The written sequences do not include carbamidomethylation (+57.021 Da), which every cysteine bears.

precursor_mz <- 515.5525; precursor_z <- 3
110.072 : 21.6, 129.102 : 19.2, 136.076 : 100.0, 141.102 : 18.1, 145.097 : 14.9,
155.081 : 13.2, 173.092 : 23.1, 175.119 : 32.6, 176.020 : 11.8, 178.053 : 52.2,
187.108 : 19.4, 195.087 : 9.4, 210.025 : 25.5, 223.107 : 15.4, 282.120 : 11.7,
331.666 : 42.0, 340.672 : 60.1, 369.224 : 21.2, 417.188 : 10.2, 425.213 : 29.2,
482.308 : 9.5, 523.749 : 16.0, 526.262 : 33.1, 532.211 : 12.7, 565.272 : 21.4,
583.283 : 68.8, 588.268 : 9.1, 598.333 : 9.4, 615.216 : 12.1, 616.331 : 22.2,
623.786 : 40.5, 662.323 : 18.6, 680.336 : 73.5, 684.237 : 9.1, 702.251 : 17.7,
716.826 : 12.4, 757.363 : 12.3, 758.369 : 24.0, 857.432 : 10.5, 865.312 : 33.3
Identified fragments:
m/z 175.119: y1
m/z 425.213: y3
m/z 526.262: y4
m/z 583.283: y5
m/z 680.336: y6
m/z 340.672: y6(2+)
m/z 532.211: b5
m/z 865.312: b8
m/z 565.272: y5-H2O
m/z 662.323: y6-H2O
m/z 331.666: y6-H2O(2+)
m/z 223.107: a2
m/z 155.081: internal-PG
m/z 195.087: internal-GH
m/z 282.120: internal-SGH
m/z 110.072: imm H
m/z 136.076: imm Y
Candidate: YSGHSMSDPGTSYR
Confidence: 0.90
Modifications: none | Molecular formula: C64H93N19O24S | Theoretical neutral mass: 1543.6362 Da | Bonds covered: 6 of 13 | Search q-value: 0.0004 | Measured neutral mass: 1543.636 Da | Stretches of unproven order: Y1-S5, M6-D8, S12-Y13

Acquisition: Organism of origin: Drosophila melanogaster. The study maps in vivo protein partners of Dicer-2 in adult fruit flies by anti-GFP immunoprecipitation and mass spectrometry. Dicer-2 null flies complemented with wild-type, helicase-mutant or RNase III-mutant GFP::Dicer-2 were compared with control lines (wild-type and GFP-expressing) after mock (TRIS) or Drosophila C virus injection, in triplicate. Recorded for this sample: material: whole adult flies; extract: anti-GFP immunoprecipitate. Proteins were subjected to digestion with trypsin. Tandem mass spectra were obtained on Q Exactive.